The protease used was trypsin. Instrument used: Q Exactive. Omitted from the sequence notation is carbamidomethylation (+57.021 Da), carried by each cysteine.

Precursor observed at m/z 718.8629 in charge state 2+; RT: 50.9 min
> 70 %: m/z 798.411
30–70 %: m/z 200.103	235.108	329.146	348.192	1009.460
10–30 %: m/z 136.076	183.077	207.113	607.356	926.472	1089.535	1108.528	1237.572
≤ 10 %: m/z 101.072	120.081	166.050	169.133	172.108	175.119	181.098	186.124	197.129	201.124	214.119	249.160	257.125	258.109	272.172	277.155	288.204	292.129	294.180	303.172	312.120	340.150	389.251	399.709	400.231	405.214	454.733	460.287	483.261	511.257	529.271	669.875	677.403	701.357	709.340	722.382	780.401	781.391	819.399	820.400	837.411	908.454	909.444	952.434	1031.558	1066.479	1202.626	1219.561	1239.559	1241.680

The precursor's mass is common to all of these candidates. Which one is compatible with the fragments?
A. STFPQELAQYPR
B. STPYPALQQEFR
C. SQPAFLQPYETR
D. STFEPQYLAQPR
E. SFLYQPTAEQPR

Best fit: E
Matched b and y ions per candidate: 2 for A, 1 for B, 2 for C, 3 for D and 15 for E.

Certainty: almost certain
Ions assigned: y1 175.12 | y2 272.17 | y3 400.23 | y4 529.27 | y6 701.36 | y7 798.41 | y7 2+ 399.71 | y8 926.47 | y9 1089.54 | y10 1202.63 | b2 235.11 | b3 348.19 | b4 511.26 | b7 837.41 | b8 908.45 | y7-H2O 780.40 | y7-NH3 781.39 | y8-NH3 909.44 | y8-H2O 2+ 454.73 | b7-H2O 819.40 | a2 207.11 | a4 483.26 | internal-LY-CO 249.16 | internal-EQ 258.11 | internal-LY 277.16 | internal-YQ 292.13 | internal-AEQ 329.15 | internal-LYQ 405.21 | Imm-Q 101.07 | Imm-F 120.08 | Imm-Y 136.08